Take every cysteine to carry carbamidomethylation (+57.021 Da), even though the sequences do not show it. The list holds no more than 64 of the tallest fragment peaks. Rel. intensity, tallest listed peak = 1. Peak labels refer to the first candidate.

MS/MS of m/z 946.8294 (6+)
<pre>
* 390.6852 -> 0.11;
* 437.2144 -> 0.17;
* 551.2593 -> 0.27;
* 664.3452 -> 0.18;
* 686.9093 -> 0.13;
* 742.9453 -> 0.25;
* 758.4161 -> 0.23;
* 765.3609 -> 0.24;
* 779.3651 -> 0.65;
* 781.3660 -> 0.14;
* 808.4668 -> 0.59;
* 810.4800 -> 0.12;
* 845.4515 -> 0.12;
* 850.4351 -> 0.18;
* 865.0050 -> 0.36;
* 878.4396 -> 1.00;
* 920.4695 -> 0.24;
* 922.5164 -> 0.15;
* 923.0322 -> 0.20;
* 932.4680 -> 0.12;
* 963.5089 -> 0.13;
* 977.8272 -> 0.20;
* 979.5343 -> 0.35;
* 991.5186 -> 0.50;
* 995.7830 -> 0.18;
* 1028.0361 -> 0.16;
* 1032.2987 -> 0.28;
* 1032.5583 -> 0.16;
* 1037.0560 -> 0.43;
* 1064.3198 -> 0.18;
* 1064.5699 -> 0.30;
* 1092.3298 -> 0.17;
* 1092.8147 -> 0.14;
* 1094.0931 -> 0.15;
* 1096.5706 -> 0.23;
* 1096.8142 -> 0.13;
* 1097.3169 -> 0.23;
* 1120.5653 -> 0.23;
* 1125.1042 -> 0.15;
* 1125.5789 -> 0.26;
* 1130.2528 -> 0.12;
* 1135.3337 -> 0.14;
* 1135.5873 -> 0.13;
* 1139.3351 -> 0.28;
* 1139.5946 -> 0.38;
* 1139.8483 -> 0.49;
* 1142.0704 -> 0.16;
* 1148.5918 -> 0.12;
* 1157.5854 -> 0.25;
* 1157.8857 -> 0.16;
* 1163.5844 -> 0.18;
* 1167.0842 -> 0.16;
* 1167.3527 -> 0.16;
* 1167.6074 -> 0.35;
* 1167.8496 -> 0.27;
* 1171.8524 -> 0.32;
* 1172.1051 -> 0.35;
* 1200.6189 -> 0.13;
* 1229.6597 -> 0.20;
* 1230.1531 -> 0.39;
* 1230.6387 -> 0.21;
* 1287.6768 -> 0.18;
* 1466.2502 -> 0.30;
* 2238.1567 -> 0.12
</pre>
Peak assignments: none
Best match: not identified

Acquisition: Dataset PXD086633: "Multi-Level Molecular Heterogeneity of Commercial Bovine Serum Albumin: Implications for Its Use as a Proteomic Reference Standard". The sample comes from Bos taurus. Sample details: material: commercial serum albumin preparation; commercial source: Amersham/GE Healthcare; extract: reduced, carbamidomethylated, trypsin digest. Proteins were subjected to digestion with trypsin. Instrument: Q Exactive; fragmentation: HCD.